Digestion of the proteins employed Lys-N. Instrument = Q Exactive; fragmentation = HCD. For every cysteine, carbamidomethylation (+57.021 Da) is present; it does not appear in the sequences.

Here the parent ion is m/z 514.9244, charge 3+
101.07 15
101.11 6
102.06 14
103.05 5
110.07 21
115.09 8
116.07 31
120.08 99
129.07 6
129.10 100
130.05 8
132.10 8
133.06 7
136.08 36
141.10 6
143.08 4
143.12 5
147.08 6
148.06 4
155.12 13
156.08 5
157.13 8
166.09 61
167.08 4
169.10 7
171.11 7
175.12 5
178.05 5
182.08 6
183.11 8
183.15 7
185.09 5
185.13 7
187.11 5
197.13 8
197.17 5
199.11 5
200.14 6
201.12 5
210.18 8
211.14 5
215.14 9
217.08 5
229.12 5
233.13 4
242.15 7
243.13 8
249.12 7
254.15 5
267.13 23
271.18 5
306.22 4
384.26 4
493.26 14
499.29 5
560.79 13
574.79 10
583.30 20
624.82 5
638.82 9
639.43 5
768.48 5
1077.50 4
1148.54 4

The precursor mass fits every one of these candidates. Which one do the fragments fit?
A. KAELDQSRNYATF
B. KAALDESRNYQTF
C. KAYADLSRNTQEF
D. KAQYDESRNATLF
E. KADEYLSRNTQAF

B. b and y ions matched in the spectrum: 4 for A, 9 for B, 4 for C, 2 for D and 2 for E.

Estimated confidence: near certain
Peak labels: 166.09: y1 +F, 267.13: y2 +T, 200.14: b2 +KA, 271.18: b3 +A, 384.26: b4 +L, 499.29: b5 +D, 493.26: b9(2+), 574.79: b10(2+) +Y, 638.82: b11(2+) +Q, 249.12: y2-H2O, 183.11: b2-NH3, 254.15: b3-NH3, 101.11: a1, 101.07: immonium Q, 102.06: immonium E, 120.08: immonium F, 136.08: immonium Y